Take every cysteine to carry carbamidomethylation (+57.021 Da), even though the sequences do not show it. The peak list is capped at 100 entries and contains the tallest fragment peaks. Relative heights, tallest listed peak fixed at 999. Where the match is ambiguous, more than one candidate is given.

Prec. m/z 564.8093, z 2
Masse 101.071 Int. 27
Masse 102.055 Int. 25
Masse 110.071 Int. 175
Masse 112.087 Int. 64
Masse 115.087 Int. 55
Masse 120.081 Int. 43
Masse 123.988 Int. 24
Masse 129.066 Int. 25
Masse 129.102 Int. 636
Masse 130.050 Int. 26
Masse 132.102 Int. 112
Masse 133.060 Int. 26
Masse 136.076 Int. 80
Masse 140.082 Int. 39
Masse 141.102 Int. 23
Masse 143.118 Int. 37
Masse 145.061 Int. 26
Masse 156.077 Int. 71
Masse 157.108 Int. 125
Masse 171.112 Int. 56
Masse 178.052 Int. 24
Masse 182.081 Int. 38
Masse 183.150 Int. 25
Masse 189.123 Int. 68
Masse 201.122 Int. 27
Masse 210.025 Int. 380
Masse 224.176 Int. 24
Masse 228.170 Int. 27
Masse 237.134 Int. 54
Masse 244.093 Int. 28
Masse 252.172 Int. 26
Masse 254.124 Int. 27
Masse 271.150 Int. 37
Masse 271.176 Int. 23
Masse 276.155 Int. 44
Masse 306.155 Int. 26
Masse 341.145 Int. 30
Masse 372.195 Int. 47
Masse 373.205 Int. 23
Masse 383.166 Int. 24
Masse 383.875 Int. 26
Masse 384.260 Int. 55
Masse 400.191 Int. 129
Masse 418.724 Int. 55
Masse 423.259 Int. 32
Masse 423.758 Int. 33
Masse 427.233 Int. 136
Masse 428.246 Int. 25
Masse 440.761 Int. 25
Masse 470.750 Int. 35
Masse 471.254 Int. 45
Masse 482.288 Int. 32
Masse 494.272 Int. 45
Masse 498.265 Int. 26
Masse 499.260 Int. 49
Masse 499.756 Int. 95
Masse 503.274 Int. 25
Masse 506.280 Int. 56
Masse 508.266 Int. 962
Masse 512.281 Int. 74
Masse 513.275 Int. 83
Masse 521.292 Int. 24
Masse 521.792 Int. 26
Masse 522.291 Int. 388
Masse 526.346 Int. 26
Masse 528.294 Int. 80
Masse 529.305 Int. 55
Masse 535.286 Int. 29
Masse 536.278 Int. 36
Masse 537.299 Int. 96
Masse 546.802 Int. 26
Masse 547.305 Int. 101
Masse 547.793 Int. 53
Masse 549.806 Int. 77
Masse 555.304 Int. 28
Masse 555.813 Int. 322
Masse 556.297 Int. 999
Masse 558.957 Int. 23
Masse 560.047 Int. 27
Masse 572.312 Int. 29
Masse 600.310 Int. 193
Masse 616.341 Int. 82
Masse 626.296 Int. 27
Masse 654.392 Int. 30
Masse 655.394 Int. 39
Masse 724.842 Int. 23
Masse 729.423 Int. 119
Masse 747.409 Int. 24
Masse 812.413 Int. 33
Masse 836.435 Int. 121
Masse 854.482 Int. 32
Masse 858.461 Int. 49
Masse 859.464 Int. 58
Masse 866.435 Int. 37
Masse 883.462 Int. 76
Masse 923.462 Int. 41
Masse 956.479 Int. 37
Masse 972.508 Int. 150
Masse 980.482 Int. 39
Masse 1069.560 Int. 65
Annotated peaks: 102.055 = Imm-E | 112.087 = Imm-R-NH3 | 132.102 = y1 | 171.112 = y2-H2O | 189.123 = y2 | 254.124 = b2-NH3 | 271.150 = b2 | 276.155 = y3 | 372.195 = a3 | 383.166 = b3-NH3 | 400.191 = b3 | 418.724 = b7-NH3^2 | 427.233 = b7^2 | 470.750 = b8^2 | 499.260 = b9^2 | 512.281 = y5-NH3 | 513.275 = b4 | 529.305 = y5 | 556.297 = parent-NH3^2 | 572.312 = a5 | 600.310 = b5 | 616.341 = y6 | 729.423 = y7 | 836.435 = b7-NH3 | 858.461 = y8 | 923.462 = b8-NH3 | 972.508 = y9 | 980.482 = b9-NH3
Peptide: RNEISPRSGL
Reliability: high
Theoretical neutral mass: 1127.6047 Da; Precursor mass error: -0.6 ppm; Neutral mass: 1127.604 Da; Residues whose order the peaks leave open: P6-R7

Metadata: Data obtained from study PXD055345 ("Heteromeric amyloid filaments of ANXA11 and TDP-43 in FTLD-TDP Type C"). Source organism: Homo sapiens. Recorded for this sample: material: prefrontal cortex, sarkosyl-insoluble filament extract; clinical group: FTLD-TDP type C; extract: sarkosyl-insoluble, chymotrypsin digest; fraction: 2. The proteins were cleaved with chymotrypsin. The spectra come from Q Exactive Plus, and fragmentation was by HCD.